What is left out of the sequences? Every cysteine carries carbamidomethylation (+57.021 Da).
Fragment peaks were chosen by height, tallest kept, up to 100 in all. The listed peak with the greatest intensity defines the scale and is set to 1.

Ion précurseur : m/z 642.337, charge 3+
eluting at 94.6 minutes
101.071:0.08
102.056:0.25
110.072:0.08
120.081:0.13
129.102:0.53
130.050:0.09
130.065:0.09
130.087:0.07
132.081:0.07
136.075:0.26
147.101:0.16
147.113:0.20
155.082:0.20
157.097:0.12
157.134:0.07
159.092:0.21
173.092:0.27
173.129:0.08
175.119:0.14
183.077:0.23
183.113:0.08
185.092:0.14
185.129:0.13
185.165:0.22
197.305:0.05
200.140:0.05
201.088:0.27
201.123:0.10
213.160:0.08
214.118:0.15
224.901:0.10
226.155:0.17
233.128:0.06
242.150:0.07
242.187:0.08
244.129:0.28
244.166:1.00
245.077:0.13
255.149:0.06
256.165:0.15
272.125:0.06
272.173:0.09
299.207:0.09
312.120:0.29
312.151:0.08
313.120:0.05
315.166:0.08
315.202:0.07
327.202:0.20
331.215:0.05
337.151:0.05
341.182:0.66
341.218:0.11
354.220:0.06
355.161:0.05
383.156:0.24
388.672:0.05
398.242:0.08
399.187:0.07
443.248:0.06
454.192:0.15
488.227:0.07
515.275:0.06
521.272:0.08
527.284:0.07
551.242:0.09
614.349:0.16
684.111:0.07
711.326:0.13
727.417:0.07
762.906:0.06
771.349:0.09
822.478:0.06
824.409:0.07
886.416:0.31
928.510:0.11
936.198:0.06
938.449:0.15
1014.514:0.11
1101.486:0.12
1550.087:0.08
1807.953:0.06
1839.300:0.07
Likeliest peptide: EAEAALAAALKPSVDEDPK
How sure: fairly high
Modified residues: none
Monoisotopic mass: 1923.9789 Da
Bonds covered: 7 of 18
Neutral mass: 1923.989 Da
Fragment assignments:
- y1 +K, 147.113
- y2 +P, 244.166
- y4 +ED, 488.227
- y8, 886.416
- y9 +K, 1014.514
- y15 2+, 762.906
- b2 +EA, 201.088
- y1-H2O, 129.102
- y1-NH3, 130.087
- y2-H2O, 226.155
- y3-H2O, 341.182
- y7-H2O, 771.349
- b2-H2O, 183.077
- b3-H2O, 312.120
- b4-H2O, 383.156
- b5-H2O, 454.192
- a1, 102.056
- a2, 173.092
- int(AAA), 214.118
- int(AAL), 256.165
- int(AEA), 272.125
- int(AALA), 327.202
- int(PSVD), 399.187

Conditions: The sample was taken from Chlamydomonas reinhardtii. The digesting enzyme was trypsin. The mass spectrometer used was Q Exactive HF, with HCD as the fragmentation method.